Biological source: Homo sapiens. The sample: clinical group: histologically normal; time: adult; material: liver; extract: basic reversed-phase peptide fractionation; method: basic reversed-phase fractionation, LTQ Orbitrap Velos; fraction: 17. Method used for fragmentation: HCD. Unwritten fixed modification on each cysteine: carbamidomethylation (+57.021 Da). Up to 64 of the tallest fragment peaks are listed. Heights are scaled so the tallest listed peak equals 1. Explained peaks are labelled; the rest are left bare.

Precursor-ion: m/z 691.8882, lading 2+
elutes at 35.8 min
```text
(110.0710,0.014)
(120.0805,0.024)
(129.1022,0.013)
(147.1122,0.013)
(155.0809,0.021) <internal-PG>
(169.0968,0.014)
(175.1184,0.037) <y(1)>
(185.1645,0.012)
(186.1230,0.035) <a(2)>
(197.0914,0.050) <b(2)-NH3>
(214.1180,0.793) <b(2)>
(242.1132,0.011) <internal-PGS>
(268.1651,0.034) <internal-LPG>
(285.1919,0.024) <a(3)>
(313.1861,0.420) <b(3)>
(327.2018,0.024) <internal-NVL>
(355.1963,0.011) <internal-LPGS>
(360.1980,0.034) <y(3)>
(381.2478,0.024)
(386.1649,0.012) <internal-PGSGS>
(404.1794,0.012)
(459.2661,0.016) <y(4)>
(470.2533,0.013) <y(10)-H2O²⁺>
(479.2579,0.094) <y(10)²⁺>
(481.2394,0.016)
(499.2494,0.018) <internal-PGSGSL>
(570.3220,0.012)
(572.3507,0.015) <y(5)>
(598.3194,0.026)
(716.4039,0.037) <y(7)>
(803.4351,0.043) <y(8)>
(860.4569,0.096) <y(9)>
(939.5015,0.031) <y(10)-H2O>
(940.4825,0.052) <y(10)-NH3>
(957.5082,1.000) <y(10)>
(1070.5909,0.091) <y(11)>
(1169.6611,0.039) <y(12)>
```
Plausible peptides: {"VNVLPGSGSLVGQR": "99%"}
Monoisotopic mass: 1381.7678 Da
Error: -4.3 ppm
Intensity explained: 94%
Backbone bonds with an ion: 10 of 13
Protein match: Cytosolic 10-formyltetrahydrofolate dehydrogenase (ALDH1L1, O75891)
Residues: 623-636